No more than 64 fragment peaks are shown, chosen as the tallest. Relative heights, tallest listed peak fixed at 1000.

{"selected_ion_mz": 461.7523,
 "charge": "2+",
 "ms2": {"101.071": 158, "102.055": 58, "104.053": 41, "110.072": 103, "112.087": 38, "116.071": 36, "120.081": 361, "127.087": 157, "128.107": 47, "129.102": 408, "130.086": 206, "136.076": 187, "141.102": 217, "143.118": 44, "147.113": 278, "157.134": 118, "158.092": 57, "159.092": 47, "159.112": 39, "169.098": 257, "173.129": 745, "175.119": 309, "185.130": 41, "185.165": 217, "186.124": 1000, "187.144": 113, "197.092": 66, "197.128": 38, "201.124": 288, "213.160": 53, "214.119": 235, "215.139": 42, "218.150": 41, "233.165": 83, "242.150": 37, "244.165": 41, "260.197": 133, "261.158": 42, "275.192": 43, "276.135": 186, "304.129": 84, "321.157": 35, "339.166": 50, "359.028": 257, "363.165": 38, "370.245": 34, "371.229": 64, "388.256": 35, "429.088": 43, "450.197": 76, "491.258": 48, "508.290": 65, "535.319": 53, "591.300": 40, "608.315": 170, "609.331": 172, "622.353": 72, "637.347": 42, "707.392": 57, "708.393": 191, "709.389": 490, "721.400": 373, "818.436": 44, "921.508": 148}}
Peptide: NVSSFQLK (0.99)
Modifications: none; Molecular formula: C41H67N11O13; Error: -2.1 ppm; Share of listed intensity explained: 40%; Cleavages seen: 6 of 7; Protein's organism: Homo sapiens; Measured neutral mass: 921.490 Da
Fragment annotation:
* 147.113 = y_1
* 260.197 = y_2
* 388.256 = y_3
* 535.319 = y_4
* 622.353 = y_5
* 709.389 = y_6
* 214.119 = b_2
* 129.102 = y_1-H2O
* 130.086 = y_1-NH3
* 370.245 = y_3-H2O
* 371.229 = y_3-NH3
* 197.092 = b_2-NH3
* 186.124 = a_2
* 363.165 = int SFQ
* 450.197 = int SSFQ
* 101.071 = imm Q
* 120.081 = imm F

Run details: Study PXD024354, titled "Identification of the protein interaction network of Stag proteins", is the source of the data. This sample is of Homo sapiens origin. The sample: strain: HCT116 RAD21-mAID-mClover OsTIR1; material: chromatin-bound protein immunoprecipitate. Peptides were generated by digestion with trypsin. The measurements were made on Q Exactive. Fragment peaks have been charge-reduced to 1+ wherever their charge could be determined.